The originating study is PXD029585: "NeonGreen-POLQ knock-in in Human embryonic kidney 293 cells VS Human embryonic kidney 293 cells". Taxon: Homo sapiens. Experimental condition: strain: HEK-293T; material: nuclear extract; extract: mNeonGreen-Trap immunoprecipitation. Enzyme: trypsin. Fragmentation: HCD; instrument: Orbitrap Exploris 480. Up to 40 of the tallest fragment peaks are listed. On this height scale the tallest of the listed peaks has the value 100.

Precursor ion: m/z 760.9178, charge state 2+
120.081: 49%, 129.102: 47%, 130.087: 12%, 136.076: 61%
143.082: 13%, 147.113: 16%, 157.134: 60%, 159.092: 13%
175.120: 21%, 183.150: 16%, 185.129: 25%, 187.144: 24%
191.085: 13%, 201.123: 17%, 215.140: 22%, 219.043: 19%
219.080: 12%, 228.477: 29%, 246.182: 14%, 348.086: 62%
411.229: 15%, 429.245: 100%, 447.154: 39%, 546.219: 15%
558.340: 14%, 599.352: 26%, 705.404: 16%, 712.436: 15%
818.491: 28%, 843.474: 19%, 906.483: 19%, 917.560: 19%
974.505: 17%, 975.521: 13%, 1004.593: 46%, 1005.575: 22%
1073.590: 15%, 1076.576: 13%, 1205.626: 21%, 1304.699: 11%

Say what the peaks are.
120.08 immonium F
175.12 y1
191.09 a2
219.08 b2
558.34 y5
705.40 y6
818.49 y7
917.56 y8
1004.59 y9

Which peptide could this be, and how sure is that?
SMANLSVLFGQVVR
Match probability: 99%
Alternative assignments: -

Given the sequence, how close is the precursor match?
m/z calculated: 760.9163. Resulting error: +1.9 ppm.